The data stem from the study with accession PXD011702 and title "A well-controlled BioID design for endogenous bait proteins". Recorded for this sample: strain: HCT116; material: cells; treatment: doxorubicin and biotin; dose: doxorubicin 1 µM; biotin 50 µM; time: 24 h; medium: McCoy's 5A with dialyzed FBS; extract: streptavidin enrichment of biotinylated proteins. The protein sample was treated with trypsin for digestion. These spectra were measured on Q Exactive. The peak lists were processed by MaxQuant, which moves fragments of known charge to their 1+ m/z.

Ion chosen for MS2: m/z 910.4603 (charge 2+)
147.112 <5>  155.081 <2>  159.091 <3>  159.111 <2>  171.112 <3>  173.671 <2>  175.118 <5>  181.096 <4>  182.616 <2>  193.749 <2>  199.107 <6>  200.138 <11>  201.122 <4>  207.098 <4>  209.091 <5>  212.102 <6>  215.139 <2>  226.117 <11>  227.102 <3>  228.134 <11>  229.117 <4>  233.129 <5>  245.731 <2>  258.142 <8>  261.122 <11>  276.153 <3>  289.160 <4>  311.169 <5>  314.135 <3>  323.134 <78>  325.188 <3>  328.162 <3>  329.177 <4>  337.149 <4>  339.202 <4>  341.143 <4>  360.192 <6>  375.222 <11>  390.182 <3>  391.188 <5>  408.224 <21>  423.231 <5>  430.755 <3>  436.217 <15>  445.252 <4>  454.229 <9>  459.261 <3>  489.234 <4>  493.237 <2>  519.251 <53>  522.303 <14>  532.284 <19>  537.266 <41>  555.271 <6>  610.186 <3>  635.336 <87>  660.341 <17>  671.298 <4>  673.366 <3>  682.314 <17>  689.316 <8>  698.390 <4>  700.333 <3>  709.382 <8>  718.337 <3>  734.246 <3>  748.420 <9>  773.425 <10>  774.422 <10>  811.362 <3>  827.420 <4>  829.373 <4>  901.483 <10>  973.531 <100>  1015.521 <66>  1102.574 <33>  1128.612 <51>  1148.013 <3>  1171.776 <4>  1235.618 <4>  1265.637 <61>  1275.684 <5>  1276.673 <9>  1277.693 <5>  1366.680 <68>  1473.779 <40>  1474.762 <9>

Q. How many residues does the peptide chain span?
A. Residue count: 15.

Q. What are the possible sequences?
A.
1. EPNLTYEPQLPYVEK, probability 99%

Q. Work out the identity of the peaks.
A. 147.112 -> y1 | 199.107 -> a2 | 200.138 -> int. NL-CO | 201.122 -> int. VE-CO | 209.091 -> b2-H2O | 212.102 -> int. PN | 215.139 -> int. LT | 226.117 -> int. PQ | 227.102 -> b2 | 228.134 -> int. NL | 229.117 -> int. VE | 233.129 -> int. PY-CO | 258.142 -> y2-H2O | 261.122 -> int. PY | 276.153 -> y2 | 323.134 -> b3-H2O | 325.188 -> int. PNL | 339.202 -> int. PQL | 341.143 -> b3 | 360.192 -> int. PYV | 375.222 -> y3 | 436.217 -> b4-H2O | 454.229 -> b4 | 489.234 -> int. PYVE | 537.266 -> b5-H2O | 555.271 -> b5 | 635.336 -> y5 | 700.333 -> b6-H2O | 718.337 -> b6 | 748.420 -> y6 | 829.373 -> b7-H2O | 973.531 -> y8 | 1102.574 -> y9 | 1265.637 -> y10 | 1366.680 -> y11